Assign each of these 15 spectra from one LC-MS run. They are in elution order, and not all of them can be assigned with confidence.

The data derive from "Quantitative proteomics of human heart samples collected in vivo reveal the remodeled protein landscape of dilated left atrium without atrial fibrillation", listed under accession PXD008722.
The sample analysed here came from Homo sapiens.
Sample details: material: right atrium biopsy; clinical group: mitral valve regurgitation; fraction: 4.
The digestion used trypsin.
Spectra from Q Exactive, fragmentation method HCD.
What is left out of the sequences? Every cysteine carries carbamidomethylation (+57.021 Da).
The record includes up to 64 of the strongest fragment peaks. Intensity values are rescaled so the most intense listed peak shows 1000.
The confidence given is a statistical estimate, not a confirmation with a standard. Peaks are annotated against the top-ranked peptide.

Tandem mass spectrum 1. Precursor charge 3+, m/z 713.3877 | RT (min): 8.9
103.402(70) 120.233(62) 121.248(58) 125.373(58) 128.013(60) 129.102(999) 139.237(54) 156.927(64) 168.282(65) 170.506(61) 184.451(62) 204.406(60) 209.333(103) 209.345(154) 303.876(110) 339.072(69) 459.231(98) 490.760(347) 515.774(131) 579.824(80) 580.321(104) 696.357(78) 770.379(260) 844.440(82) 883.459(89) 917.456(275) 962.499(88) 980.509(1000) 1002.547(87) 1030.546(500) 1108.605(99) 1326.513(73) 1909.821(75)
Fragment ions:
| m/z | ion |
|---|---|
| 770.379 | y7 |
| 883.459 | y8 |
| 980.509 | y9 |
| 490.760 | y9++ |
| 1108.605 | y10 |
| 844.440 | y15++ |
| 129.102 | b2++ |
| 917.456 | b8 |
| 459.231 | b8++ |
| 1030.546 | b9 |
| 515.774 | b9++ |
| 579.824 | b10++ |
| 962.499 | y9-H2O |
| 1002.547 | a9 |
| 580.321 | b10++ isotope |
Plausible peptides:
* KKGHHEAEIKPLAQS[+27.9949]HATK | long shot
* KKGHHEAELKPLAQS[+27.9949]HATK | long shot
* KKGHHEAEIKPLAQSHAT[+27.9949]K | long shot

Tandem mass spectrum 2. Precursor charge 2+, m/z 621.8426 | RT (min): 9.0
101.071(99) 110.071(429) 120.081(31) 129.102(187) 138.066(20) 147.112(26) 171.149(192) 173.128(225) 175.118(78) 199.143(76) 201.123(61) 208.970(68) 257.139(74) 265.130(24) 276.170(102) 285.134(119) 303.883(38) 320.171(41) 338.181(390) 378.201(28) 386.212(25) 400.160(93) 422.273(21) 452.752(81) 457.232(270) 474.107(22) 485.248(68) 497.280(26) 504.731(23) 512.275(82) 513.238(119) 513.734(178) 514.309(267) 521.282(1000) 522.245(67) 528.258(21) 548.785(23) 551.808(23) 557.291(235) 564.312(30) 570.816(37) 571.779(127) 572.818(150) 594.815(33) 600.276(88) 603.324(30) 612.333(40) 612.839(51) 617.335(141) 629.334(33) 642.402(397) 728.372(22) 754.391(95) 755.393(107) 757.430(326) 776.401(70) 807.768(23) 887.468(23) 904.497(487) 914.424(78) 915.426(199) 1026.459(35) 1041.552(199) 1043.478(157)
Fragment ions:
| m/z | ion |
|---|---|
| 147.112 | y1 |
| 514.309 | y4 |
| 642.402 | y5 |
| 757.430 | y6 |
| 904.497 | y7 |
| 452.752 | y7++ |
| 1041.552 | y8 |
| 521.282 | y8++ |
| 570.816 | y9++ |
| 201.123 | b2 |
| 338.181 | b3 |
| 485.248 | b4 |
| 600.276 | b5 |
| 728.372 | b6 |
| 129.102 | y1-H2O |
| 497.280 | y4-NH3 |
| 887.468 | y7-NH3 |
| 512.275 | y8-H2O++ |
| 320.171 | b3-H2O |
| 173.128 | a2 |
| 612.333 | precursor-H2O++ |
| 257.139 | internal HF-CO |
| 285.134 | internal HF |
| 400.160 | internal HFD |
| 528.258 | internal HFDK |
| 110.071 | Imm-H |
| 120.081 | Imm-F |
| 612.839 | precursor-H2O++ isotope |
Plausible peptides:
* TVHFDKPNRK isolated at M+1 | near certain

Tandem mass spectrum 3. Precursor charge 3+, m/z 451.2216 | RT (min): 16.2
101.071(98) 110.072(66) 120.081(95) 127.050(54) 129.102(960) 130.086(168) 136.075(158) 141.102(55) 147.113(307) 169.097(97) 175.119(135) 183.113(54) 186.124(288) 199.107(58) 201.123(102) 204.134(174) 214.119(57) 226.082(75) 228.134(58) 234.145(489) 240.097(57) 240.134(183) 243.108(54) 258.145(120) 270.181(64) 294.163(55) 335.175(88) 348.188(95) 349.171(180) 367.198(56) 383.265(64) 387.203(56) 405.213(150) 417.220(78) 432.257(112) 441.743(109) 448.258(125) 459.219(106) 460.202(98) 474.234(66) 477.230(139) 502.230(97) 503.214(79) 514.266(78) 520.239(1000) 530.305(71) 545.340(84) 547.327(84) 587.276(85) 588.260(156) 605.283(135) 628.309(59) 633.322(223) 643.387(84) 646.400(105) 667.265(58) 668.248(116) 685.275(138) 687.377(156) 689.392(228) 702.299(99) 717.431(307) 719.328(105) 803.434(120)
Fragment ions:
| m/z | ion |
|---|---|
| 147.113 | y1 |
| 234.145 | y2 |
| 349.171 | y3 |
| 477.230 | y4 |
| 605.283 | y5 |
| 719.328 | y6 |
| 258.145 | b2 |
| 405.213 | b3 |
| 520.239 | b4 |
| 633.322 | b5 |
| 129.102 | y1-H2O |
| 130.086 | y1-NH3 |
| 459.219 | y4-H2O |
| 460.202 | y4-NH3 |
| 587.276 | y5-H2O |
| 588.260 | y5-NH3 |
| 702.299 | y6-NH3 |
| 240.134 | b2-H2O |
| 387.203 | b3-H2O |
| 502.230 | b4-H2O |
| 503.214 | b4-NH3 |
| 228.134 | internal IN |
| 243.108 | internal NQ |
| 101.071 | Imm-Q |
| 120.081 | Imm-F |
Plausible peptides:
* KEFDINQQN[+0.9840]SK | very likely
* KEFDINQQ[+0.9840]NSK | long shot

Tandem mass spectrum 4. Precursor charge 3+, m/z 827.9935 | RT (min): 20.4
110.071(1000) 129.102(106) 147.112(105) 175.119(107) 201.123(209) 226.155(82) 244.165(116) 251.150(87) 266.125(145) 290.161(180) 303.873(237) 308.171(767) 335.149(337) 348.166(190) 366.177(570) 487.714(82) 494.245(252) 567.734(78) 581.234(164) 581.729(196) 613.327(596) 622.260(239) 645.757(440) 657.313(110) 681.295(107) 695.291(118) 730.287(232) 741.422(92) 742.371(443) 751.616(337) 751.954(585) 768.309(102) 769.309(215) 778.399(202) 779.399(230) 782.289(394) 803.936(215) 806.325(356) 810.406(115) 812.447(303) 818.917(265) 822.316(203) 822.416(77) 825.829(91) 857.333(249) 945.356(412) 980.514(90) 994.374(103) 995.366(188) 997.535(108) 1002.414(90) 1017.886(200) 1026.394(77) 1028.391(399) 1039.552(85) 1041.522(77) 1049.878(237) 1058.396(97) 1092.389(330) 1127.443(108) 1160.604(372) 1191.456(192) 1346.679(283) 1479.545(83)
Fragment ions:
| m/z | ion |
|---|---|
| 175.119 | y1 |
| 335.149 | y2 |
| 622.260 | y5 |
| 782.289 | y6 |
| 945.356 | y7 |
| 1092.389 | y8 |
| 1191.456 | y9 |
| 1479.545 | y11 |
| 857.333 | y13++ |
| 994.374 | y15++ |
| 1058.396 | y16++ |
| 751.616 | y17+++ |
| 366.177 | b3 |
| 768.309 | b6 |
| 1002.414 | b8 |
| 581.729 | b9++ |
| 645.757 | b10++ |
| 695.291 | b11++ |
| 1028.391 | y8-CH4SO |
| 1026.394 | y16-CH4SO++ |
| 1049.878 | y16-NH3++ |
| 348.166 | b3-H2O |
| 201.123 | a2 |
| 806.325 | precursor-CH4SO+++ |
| 251.150 | internal LH |
| 266.125 | internal HQ |
| 769.309 | internal PHCQVM[+15.9949] |
| 110.071 | Imm-H |
| 751.954 | y17+++ isotope |
Plausible peptides:
* DLHQNCPHCQVM[+15.9949]YCSAECR isolated at M+1 | near certain

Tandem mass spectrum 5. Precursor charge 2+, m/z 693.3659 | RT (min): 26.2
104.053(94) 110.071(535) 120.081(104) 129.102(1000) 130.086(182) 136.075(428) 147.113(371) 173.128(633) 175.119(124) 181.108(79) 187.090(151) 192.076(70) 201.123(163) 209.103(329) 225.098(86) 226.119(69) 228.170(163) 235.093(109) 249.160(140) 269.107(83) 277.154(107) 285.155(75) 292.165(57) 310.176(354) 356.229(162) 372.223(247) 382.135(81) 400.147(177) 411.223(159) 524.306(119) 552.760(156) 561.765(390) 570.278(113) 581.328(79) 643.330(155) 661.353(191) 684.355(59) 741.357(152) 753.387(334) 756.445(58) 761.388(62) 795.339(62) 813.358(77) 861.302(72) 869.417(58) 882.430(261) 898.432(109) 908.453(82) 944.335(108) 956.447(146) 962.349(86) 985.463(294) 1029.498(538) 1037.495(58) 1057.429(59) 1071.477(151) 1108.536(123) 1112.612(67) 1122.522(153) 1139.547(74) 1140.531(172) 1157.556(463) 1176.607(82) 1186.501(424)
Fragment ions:
| m/z | ion |
|---|---|
| 175.119 | y1 |
| 753.387 | y7 |
| 882.430 | y8 |
| 1029.498 | y9 |
| 1157.556 | y10 |
| 643.330 | y11++ |
| 228.170 | b2 |
| 356.229 | b3 |
| 1139.547 | y10-H2O |
| 1140.531 | y10-NH3 |
| 570.278 | y10-H2O++ |
| 684.355 | precursor-NH3++ |
| 120.081 | Imm-F |
Plausible peptides:
* VKQFEGSTSFVR isolated at M+1 | near certain

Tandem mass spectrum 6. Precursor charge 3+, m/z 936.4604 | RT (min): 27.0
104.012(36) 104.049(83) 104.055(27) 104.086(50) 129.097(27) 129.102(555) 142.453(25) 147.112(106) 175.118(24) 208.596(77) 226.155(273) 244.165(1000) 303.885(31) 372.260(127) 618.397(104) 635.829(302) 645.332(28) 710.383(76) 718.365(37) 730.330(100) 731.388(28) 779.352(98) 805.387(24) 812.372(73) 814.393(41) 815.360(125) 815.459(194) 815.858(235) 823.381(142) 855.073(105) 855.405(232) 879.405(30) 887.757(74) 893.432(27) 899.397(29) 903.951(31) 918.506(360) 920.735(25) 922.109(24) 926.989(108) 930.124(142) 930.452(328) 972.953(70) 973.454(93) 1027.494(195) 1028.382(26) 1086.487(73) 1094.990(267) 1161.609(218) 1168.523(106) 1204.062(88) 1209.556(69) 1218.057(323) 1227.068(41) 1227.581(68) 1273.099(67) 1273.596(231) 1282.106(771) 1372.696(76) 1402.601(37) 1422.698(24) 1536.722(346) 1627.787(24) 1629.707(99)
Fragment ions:
| m/z | ion |
|---|---|
| 147.112 | y1 |
| 244.165 | y2 |
| 372.260 | y3 |
| 618.397 | y5 |
| 635.829 | y10++ |
| 823.381 | y13++ |
| 1161.609 | b11 |
| 1536.722 | b14 |
| 972.953 | b17++ |
| 1094.990 | b19++ |
| 1168.523 | b20++ |
| 1218.057 | b21++ |
| 1282.106 | b22++ |
| 129.102 | y1-H2O |
| 226.155 | y2-H2O |
| 1086.487 | b19-NH3++ |
| 1209.556 | b21-NH3++ |
| 1273.099 | b22-H2O++ |
| 1273.596 | b22-NH3++ |
| 930.124 | precursor-H2O+++ |
| 930.452 | precursor-NH3+++ |
| 973.454 | b17++ isotope |
Plausible peptides:
* RLAHGGQVNLDMEDHRDEDFVKPK isolated at M+1 | very likely

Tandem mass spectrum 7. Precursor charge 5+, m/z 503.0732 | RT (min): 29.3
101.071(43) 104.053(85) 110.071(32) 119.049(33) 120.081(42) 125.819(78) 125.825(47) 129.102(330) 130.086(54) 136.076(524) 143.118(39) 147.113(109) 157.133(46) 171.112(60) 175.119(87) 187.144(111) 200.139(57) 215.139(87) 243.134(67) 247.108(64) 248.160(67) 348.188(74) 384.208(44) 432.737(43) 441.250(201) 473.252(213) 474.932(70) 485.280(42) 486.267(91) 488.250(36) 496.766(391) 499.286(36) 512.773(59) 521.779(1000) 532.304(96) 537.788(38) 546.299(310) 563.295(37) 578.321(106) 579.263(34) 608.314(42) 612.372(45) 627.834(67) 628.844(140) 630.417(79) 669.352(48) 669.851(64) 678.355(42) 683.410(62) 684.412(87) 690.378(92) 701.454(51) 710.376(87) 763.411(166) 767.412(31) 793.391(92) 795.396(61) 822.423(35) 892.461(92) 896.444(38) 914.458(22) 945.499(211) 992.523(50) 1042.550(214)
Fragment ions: none made
Plausible peptides: not identified

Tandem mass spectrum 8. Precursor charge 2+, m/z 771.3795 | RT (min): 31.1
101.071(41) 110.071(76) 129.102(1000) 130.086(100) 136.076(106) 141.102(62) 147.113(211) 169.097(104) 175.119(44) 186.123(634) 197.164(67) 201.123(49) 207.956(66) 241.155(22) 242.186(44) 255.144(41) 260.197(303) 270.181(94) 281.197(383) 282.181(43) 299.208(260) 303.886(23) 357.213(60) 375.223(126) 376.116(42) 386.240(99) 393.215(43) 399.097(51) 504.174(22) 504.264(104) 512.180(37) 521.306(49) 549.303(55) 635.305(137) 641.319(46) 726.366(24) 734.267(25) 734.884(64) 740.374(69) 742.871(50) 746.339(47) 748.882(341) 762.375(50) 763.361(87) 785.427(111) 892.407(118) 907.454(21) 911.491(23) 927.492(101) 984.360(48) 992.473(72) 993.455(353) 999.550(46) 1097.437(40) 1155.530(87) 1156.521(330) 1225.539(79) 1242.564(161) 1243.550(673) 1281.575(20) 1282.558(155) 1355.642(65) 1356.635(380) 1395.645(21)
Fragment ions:
| m/z | ion |
|---|---|
| 147.113 | y1 |
| 260.197 | y2 |
| 375.223 | y3 |
| 504.264 | y4 |
| 635.305 | y5 |
| 763.361 | y6 |
| 892.407 | y7 |
| 993.455 | y8 |
| 1156.521 | y9 |
| 1243.550 | y10 |
| 1356.635 | y11 |
| 742.871 | y12++ |
| 186.123 | b2 |
| 299.208 | b3 |
| 386.240 | b4 |
| 549.303 | b5 |
| 907.454 | b8 |
| 1282.558 | b11 |
| 1395.645 | b12 |
| 129.102 | y1-H2O |
| 130.086 | y1-NH3 |
| 242.186 | y2-H2O |
| 357.213 | y3-H2O |
| 746.339 | y6-NH3 |
| 1225.539 | y10-H2O |
| 169.097 | b2-NH3 |
| 281.197 | b3-H2O |
| 282.181 | b3-NH3 |
| 521.306 | a5 |
| 762.375 | precursor-H2O++ |
| 201.123 | internal LS |
| 376.116 | internal MED |
| 504.174 | internal QMED |
| 101.071 | Imm-Q |
| 136.076 | Imm-Y |
Plausible peptides:
* GKLSYTQ[+0.9840]QMEDLK | very likely

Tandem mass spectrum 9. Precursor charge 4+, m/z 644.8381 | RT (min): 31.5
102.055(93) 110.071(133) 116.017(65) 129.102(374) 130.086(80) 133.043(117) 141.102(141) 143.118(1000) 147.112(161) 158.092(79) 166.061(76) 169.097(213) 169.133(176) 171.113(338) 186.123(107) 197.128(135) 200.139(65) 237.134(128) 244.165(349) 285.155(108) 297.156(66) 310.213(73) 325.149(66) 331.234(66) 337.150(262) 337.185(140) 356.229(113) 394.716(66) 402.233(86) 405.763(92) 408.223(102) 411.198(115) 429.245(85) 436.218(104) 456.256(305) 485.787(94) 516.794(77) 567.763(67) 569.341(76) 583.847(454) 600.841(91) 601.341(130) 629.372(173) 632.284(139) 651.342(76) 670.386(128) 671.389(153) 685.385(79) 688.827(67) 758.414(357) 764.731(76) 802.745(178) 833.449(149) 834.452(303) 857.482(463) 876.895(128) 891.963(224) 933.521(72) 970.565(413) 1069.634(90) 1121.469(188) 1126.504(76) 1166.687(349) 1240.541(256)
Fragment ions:
| m/z | ion |
|---|---|
| 147.112 | y1 |
| 402.233 | y4 |
| 629.372 | y6 |
| 758.414 | y7 |
| 857.482 | y8 |
| 429.245 | y8++ |
| 970.565 | y9 |
| 485.787 | y9++ |
| 1069.634 | y10 |
| 1166.687 | y11 |
| 583.847 | y11++ |
| 891.963 | y17++ |
| 764.731 | y23+++ |
| 802.745 | y24+++ |
| 171.113 | b2 |
| 285.155 | b3 |
| 129.102 | y1-H2O |
| 130.086 | y1-NH3 |
| 143.118 | a2 |
| 169.133 | internal PV-CO |
| 186.123 | internal GK |
| 197.128 | internal PV |
| 310.213 | internal PVL |
| 325.149 | internal AN[-17.0265]GV |
| 456.256 | internal VEAR |
| 102.055 | Imm-E |
Plausible peptides:
* AVNAN[-17.0265]GVGKPSDTSEPVLVEARPGTK | long shot

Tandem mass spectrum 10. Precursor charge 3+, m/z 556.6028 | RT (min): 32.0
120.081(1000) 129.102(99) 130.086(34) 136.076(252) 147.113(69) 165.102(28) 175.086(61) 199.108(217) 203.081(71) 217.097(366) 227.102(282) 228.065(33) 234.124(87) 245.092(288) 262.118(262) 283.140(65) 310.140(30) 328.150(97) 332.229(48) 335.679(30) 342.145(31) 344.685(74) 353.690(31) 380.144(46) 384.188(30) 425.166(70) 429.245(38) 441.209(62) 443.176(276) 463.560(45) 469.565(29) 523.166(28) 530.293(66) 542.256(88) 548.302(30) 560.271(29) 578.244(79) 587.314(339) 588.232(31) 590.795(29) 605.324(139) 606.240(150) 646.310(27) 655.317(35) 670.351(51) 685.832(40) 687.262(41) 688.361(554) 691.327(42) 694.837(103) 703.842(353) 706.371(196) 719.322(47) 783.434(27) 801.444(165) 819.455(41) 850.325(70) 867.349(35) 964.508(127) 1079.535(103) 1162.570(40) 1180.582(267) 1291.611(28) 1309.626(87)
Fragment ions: none made
Plausible peptides: unidentified

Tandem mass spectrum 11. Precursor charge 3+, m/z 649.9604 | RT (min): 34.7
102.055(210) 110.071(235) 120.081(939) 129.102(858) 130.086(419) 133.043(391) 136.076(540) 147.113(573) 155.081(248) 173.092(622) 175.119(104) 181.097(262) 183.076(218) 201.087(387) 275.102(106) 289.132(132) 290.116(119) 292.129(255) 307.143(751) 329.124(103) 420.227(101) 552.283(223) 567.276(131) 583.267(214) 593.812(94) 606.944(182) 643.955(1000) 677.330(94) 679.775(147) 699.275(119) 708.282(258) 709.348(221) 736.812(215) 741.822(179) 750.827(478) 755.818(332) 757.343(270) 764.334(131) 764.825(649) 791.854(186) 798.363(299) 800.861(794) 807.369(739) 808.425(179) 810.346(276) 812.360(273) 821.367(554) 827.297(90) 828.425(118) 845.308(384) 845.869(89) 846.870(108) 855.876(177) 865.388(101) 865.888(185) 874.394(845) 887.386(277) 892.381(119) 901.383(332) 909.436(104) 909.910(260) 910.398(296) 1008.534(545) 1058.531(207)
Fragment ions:
| m/z | ion |
|---|---|
| 147.113 | y1 |
| 307.143 | y2 |
| 420.227 | y3 |
| 552.283 | y9++ |
| 677.330 | y11++ |
| 757.343 | y12++ |
| 800.861 | y13++ |
| 874.394 | y14++ |
| 583.267 | y14+++ |
| 909.910 | y15++ |
| 606.944 | y15+++ |
| 201.087 | b2 |
| 845.308 | b7 |
| 679.775 | b11++ |
| 708.282 | b12++ |
| 764.825 | b13++ |
| 821.367 | b14++ |
| 901.383 | b15++ |
| 129.102 | y1-H2O |
| 130.086 | y1-NH3 |
| 289.132 | y2-H2O |
| 290.116 | y2-NH3 |
| 791.854 | y13-H2O++ |
| 865.388 | y14-H2O++ |
| 865.888 | y14-NH3++ |
| 183.076 | b2-H2O |
| 827.297 | b7-H2O |
| 699.275 | b12-H2O++ |
| 755.818 | b13-H2O++ |
| 812.360 | b14-H2O++ |
| 892.381 | b15-H2O++ |
| 102.055 | a1 |
| 173.092 | a2 |
| 643.955 | precursor-H2O+++ |
| 120.081 | Imm-F |
| 133.043 | Imm-C(cam) |
Plausible peptides:
* EAFSCIDQNRDGIICK plus a sodium ion in place of a proton (+21.982 Da), site not determined | very likely

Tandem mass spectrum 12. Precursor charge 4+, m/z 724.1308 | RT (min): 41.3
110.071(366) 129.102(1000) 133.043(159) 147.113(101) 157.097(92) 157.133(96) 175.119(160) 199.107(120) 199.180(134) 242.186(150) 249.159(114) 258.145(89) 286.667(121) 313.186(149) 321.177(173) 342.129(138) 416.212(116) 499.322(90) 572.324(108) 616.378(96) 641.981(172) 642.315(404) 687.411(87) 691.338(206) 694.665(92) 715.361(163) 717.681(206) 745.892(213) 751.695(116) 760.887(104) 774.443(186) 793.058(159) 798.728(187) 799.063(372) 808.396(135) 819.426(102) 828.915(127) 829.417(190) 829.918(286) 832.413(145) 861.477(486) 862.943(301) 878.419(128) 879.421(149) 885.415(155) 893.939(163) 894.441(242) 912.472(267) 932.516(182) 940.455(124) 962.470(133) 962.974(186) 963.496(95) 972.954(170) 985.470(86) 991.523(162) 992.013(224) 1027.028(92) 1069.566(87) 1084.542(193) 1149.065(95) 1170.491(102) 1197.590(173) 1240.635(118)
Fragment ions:
| m/z | ion |
|---|---|
| 175.119 | y1 |
| 616.378 | y5 |
| 687.411 | y6 |
| 774.443 | y7 |
| 861.477 | y8 |
| 932.516 | y9 |
| 1240.635 | y12 |
| 745.892 | y14++ |
| 819.426 | y15++ |
| 862.943 | y16++ |
| 1027.028 | y20++ |
| 1084.542 | y21++ |
| 1149.065 | y22++ |
| 1197.590 | y23++ |
| 798.728 | y23+++ |
| 832.413 | y24+++ |
| 242.186 | b2 |
| 499.322 | b5 |
| 912.472 | b18++ |
| 258.145 | internal GVT |
| 313.186 | internal AQL |
| 342.129 | internal PED |
| 110.071 | Imm-H |
| 799.063 | y23+++ isotope |
Plausible peptides:
* LKGVTPEDAGTVSFHLGNHASSAQLTVR isolated at M+1 | near certain

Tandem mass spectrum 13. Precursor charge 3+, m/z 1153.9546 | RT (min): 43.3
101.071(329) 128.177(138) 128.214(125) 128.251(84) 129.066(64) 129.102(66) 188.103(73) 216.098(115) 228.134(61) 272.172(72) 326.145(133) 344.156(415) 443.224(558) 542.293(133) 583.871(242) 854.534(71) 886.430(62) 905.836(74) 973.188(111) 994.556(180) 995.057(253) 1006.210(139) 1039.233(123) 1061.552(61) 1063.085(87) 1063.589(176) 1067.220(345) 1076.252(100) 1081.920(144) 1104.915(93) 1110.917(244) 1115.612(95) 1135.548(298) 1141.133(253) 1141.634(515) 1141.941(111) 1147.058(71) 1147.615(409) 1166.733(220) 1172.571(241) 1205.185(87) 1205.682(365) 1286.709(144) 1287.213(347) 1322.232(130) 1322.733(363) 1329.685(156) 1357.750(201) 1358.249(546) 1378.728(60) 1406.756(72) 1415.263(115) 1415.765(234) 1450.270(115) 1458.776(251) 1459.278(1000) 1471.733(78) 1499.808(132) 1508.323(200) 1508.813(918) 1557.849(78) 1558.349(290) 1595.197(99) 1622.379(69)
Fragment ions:
| m/z | ion |
|---|---|
| 854.534 | y8 |
| 1166.733 | y10 |
| 583.871 | y10++ |
| 994.556 | y17++ |
| 1063.085 | y18++ |
| 1141.133 | y20++ |
| 1205.185 | y21++ |
| 1286.709 | y22++ |
| 1322.232 | y23++ |
| 1357.750 | y24++ |
| 1415.263 | y25++ |
| 1458.776 | y26++ |
| 1508.323 | y27++ |
| 1557.849 | y28++ |
| 216.098 | b2 |
| 344.156 | b3 |
| 443.224 | b4 |
| 542.293 | b5 |
| 886.430 | b9 |
| 129.102 | y1-H2O |
| 1406.756 | y25-NH3++ |
| 1450.270 | y26-NH3++ |
| 1499.808 | y27-NH3++ |
| 326.145 | b3-H2O |
| 188.103 | a2 |
| 1147.615 | precursor-NH3+++ |
| 101.071 | Imm-Q |
| 995.057 | y17++ isotope |
| 1063.589 | y18++ isotope |
| 1141.634 | y20++ isotope |
| 1205.682 | y21++ isotope |
| 1287.213 | y22++ isotope |
| 1322.733 | y23++ isotope |
| 1358.249 | y24++ isotope |
| 1415.765 | y25++ isotope |
| 1459.278 | y26++ isotope |
| 1508.813 | y27++ isotope |
| 1558.349 | y28++ isotope |
Plausible peptides:
* NTQVVSDAAYKGVHPHIVEMDRRPGIIVDLK isolated at M+2 | very likely

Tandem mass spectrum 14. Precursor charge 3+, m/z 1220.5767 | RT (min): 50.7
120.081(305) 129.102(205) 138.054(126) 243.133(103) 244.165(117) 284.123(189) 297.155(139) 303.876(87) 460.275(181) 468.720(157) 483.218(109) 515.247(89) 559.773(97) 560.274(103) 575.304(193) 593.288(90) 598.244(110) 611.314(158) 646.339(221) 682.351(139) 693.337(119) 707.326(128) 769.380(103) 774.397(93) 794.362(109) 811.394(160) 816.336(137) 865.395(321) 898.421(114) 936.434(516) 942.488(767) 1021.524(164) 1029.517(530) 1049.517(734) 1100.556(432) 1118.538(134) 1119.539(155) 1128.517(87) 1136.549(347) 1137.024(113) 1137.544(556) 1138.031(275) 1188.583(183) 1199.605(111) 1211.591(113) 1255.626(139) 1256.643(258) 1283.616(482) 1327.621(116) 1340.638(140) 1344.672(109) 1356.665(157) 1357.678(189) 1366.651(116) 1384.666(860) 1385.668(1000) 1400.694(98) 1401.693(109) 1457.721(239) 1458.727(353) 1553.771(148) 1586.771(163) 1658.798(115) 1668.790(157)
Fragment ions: none made
Plausible peptides: not identified

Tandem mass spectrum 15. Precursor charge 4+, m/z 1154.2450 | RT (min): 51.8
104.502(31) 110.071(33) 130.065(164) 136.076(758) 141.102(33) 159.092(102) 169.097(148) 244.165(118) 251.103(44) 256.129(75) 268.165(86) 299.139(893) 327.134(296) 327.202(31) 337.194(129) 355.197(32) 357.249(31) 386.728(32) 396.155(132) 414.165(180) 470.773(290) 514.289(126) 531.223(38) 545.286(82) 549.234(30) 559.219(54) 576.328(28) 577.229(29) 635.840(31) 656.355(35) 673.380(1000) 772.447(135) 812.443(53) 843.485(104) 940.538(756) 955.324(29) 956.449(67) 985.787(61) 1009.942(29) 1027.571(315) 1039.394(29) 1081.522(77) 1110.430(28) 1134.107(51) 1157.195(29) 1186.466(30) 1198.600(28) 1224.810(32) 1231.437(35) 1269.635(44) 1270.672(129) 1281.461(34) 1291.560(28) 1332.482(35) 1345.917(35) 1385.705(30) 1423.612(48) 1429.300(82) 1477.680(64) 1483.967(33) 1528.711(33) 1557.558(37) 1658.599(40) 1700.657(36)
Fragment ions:
| m/z | ion |
|---|---|
| 576.328 | y4 |
| 673.380 | y5 |
| 337.194 | y5++ |
| 772.447 | y6 |
| 386.728 | y6++ |
| 843.485 | y7 |
| 940.538 | y8 |
| 470.773 | y8++ |
| 1027.571 | y9 |
| 514.289 | y9++ |
| 1270.672 | y11 |
| 635.840 | y11++ |
| 1385.705 | y12 |
| 956.449 | y16++ |
| 1081.522 | y18++ |
| 1477.680 | y25++ |
| 1291.560 | y32+++ |
| 1345.917 | y33+++ |
| 327.134 | b2 |
| 414.165 | b3 |
| 577.229 | b4 |
| 1281.461 | b9 |
| 1557.558 | b11 |
| 1658.599 | b12 |
| 1224.810 | b29+++ |
| 656.355 | y5-NH3 |
| 396.155 | b3-H2O |
| 559.219 | b4-H2O |
| 299.139 | a2 |
| 549.234 | a4 |
| 141.102 | internal PA-CO |
| 169.097 | internal PA |
| 251.103 | internal YS |
| 256.129 | internal SPA |
| 268.165 | internal PAV |
| 355.197 | internal SPAV |
| 110.071 | Imm-H |
| 136.076 | Imm-Y |
| 159.092 | Imm-W |
Plausible peptides:
* YYSYYCDEHFETPSGSYWDHIHCTQDGWSPAVPCLRK isolated at M+2 | very likely